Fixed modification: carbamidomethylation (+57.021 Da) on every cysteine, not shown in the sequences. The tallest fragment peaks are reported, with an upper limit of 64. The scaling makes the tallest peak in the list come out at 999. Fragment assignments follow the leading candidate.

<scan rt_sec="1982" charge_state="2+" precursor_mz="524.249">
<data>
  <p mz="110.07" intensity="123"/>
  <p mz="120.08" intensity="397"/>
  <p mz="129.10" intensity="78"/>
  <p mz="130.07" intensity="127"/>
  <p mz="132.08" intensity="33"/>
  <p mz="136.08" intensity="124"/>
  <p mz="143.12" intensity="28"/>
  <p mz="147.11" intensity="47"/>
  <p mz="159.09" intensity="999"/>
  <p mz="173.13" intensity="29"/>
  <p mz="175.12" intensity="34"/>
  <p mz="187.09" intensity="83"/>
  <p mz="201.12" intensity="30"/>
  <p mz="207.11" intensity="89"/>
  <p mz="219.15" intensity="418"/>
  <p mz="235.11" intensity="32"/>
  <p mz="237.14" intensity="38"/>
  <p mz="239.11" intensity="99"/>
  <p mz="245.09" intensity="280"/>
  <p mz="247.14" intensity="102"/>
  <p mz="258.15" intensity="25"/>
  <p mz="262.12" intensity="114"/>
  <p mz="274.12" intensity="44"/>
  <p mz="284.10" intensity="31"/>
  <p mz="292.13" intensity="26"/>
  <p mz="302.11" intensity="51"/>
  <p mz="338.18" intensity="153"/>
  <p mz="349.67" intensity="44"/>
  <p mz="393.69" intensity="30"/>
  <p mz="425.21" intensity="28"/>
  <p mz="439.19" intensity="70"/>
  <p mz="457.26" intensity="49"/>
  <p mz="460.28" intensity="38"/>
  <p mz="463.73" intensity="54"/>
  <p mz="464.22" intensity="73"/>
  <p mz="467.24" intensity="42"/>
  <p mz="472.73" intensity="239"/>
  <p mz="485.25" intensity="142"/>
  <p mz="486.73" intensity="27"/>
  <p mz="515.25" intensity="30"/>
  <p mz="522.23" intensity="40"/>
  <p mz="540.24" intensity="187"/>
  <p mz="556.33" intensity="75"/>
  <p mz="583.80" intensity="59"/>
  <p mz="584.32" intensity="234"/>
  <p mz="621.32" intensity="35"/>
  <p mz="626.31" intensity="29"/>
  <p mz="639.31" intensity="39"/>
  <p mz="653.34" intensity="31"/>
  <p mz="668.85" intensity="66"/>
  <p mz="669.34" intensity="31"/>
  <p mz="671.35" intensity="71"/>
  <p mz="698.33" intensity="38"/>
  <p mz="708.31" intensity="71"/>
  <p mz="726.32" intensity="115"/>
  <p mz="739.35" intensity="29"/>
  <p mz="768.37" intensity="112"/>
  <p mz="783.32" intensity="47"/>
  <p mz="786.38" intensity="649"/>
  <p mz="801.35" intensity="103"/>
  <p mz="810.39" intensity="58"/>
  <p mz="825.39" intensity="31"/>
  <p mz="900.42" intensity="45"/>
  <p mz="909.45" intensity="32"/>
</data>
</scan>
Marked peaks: 110.07 (Imm-H) | 120.08 (Imm-F) | 159.09 (Imm-W) | 173.13 (internal-VT-CO) | 201.12 (internal-VT) | 219.15 (a2) | 237.14 (internal-HV) | 239.11 (internal-TH) | 247.14 (b2) | 262.12 (y2) | 274.12 (internal-DW-CO) | 302.11 (internal-DW) | 338.18 (internal-VTH) | 393.69 (b7++) | 425.21 (internal-THVS) | 439.19 (internal-HVSD) | 457.26 (a4) | 467.24 (b4-H2O) | 485.25 (b4) | 486.73 (b8++) | 556.33 (a5) | 584.32 (b5) | 653.34 (b6-H2O) | 671.35 (b6) | 768.37 (b7-H2O) | 786.38 (b7) | 801.35 (y7) | 900.42 (y8)
Sequence: FVTHVSDWG
How sure: confident
Chemical formula: C49H66N12O14 | Theoretical neutral mass: 1046.4821 Da | Intensity explained: 64% | Cleavages seen: 7 of 8 | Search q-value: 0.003 | Observed mass: 1046.483 Da | Order not fixed by the main ion series: T3-H4

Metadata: Conditions of this sample: run type: standard; material: synthetic tryptic peptide pool. Instrument: Orbitrap Fusion ETD, HCD. Source: synthetic peptides.